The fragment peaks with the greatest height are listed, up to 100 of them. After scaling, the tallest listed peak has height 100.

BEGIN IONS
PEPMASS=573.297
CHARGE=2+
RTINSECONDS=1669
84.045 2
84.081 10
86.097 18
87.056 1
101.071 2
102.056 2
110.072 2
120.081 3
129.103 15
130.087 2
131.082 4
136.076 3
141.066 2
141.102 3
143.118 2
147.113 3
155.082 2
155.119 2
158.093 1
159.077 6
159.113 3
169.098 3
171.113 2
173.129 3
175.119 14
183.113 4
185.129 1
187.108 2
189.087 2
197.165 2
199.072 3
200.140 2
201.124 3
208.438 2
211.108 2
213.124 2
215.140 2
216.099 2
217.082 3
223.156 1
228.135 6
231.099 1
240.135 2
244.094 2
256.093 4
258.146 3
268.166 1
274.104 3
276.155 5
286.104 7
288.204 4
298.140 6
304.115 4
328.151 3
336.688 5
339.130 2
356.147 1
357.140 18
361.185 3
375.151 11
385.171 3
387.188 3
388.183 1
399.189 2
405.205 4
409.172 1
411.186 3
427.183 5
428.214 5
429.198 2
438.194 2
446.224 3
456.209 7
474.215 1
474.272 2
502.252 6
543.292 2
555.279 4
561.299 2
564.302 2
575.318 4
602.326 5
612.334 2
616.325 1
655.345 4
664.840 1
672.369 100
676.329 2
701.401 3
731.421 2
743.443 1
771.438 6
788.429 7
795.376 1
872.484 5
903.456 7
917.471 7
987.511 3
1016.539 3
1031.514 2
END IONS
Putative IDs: {"ASDTVPGITER": "secure"}
PTMs: none; Molecular formula: C47H80N14O19; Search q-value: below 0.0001; Precursor neutral mass: 1144.579 Da
Peak identities: imm(E-H2O) = 84.045, imm(L/I) = 86.097, imm(E) = 102.056, a2 = 131.082, b2-H2O = 141.066, int GI-CO = 143.118, int PG = 155.082, y1-NH3 = 158.093, b2 = 159.077, int GI = 171.113, int TV-CO = 173.129, y1 = 175.119, int TV-H2O = 183.113, int DT-CO = 189.087, int DT-H2O = 199.072, int TV = 201.124, int IT = 215.140, int DT = 217.082, int TE = 231.099, b3-H2O = 256.093, int PGI = 268.166, b3 = 274.104, int SDT-H2O = 286.104, int SDT = 304.115, y6^2+ = 336.688, b4-H2O = 357.140, b4 = 375.151, y3-NH3 = 388.183, a5 = 446.224, b5-H2O = 456.209, b5 = 474.215, y5 = 575.318, y6-NH3 = 655.345, y6 = 672.369, y7 = 771.438, y8 = 872.484, y9 = 987.511

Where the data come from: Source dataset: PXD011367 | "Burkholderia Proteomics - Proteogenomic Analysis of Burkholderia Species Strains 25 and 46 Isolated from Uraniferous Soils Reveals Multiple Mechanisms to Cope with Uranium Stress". Organism of origin: Burkholderia sp. H5.7(2011). Sample details: strain: SRS-46; genome: SAMN08567954; material: cells; treatment: untreated (no uranium); dose: 0 µM uranium; time: 1 day; medium: 4 M medium with 0.04% yeast extract. Proteolysis: trypsin. Data acquired on Q Exactive.